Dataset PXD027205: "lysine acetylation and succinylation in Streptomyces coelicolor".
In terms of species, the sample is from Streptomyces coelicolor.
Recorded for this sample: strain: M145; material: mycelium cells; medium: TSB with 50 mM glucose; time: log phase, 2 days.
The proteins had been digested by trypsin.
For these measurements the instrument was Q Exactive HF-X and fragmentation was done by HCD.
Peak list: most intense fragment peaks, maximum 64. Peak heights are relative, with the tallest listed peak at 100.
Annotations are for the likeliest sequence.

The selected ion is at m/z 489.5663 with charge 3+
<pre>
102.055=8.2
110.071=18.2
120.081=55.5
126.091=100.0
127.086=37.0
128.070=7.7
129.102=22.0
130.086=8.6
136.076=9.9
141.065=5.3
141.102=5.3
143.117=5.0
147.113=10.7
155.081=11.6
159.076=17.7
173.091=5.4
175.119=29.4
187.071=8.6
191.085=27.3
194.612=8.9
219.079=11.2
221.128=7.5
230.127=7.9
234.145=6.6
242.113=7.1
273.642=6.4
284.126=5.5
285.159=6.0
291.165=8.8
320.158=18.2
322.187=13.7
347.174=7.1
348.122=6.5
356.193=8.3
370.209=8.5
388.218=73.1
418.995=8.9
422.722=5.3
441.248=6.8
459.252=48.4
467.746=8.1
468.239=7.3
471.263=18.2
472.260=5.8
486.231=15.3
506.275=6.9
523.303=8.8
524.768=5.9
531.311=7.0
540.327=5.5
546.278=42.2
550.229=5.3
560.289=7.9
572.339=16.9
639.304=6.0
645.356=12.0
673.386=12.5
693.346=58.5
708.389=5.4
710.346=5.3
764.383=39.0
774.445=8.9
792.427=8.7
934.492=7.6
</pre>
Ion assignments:
175.12,y1
546.28,y4
273.64,y4++
693.35,y5
347.17,y5++
764.38,y6
934.49,y7
467.75,y7++
524.77,y8++
356.19,internal NK(ac)A
102.06,E immonium
110.07,H immonium
120.08,F immonium
126.09,K(ac)-NH3 immonium
136.08,Y immonium
143.12,K(ac) immonium
Peptide call: MAESNK(ac)AFAHYR
Conf.: high, 99%
Elemental formula: C64H95N19O19S
Calculated monoisotopic mass: 1465.6772 Da
Cleavages seen: 6 of 11
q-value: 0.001
From protein: Small ribosomal subunit protein uS7 (rspG, Q9L0K4)
Location: 144-155
Protein's organism: Streptomyces coelicolor
Measured neutral mass: 1465.677 Da
Residues whose order the peaks leave open: M1-S4, A9-Y11